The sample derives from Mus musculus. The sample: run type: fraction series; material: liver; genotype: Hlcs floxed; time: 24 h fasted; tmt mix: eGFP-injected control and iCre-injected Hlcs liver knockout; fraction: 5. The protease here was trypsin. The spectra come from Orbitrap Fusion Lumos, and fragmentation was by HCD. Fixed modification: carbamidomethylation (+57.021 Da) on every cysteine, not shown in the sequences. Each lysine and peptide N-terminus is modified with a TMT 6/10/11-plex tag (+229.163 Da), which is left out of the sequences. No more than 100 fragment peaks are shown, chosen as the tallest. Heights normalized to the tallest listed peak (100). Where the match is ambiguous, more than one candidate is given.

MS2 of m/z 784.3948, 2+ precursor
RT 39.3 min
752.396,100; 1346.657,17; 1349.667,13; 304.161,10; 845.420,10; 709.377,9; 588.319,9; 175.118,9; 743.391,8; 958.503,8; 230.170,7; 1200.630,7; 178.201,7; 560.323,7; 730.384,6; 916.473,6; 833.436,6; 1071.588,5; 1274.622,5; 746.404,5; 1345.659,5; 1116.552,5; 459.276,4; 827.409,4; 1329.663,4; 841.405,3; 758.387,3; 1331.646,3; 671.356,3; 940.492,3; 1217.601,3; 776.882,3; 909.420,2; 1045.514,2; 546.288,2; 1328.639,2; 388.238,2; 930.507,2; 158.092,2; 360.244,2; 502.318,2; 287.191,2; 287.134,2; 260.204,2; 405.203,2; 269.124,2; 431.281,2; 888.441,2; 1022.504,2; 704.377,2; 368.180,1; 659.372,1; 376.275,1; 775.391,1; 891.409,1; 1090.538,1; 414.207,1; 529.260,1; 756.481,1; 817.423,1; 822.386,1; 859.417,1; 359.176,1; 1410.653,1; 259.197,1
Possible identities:
- GTAEM(+15.99)SSILEER 99%
PTMs: oxidation on M5; Monoisotopic mass: 1566.7762 Da; Precursor error: -0.8 ppm; Intensity explained: 67%; Backbone bonds with an ion: 10 of 11; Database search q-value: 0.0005; Precursor neutral mass: 1566.775 Da; Order not shown by the fragments: L9-E10
Matched peaks: precursor-CH4SO(2+) 752.396, y2 304.161, b7-CH4SO 845.420, b4 588.319, y1 175.118, b8-CH4SO 958.503, cleaved tag 230.170, b10-CH4SO 1200.630, a4 560.323, y8-CH4SO 916.473, y7 833.436, b9-CH4SO 1071.588, y6 746.404, y10-CH4SO 1116.552, b3 459.276, b6-CH4SO 758.387, b5-CH4SO 671.356, y11-CH4SO 1217.601, b7 909.420, y9-CH4SO 1045.514, y4 546.288, b2 388.238, y1-NH3 158.092, a2 360.244, b1 287.191, y2-NH3 287.134, a3 431.281, b8 1022.504, y5 659.372, precursor-H2O(2+) 775.391, b7-H2O 891.409, y4-NH3 529.260, b6 822.386, a1 259.197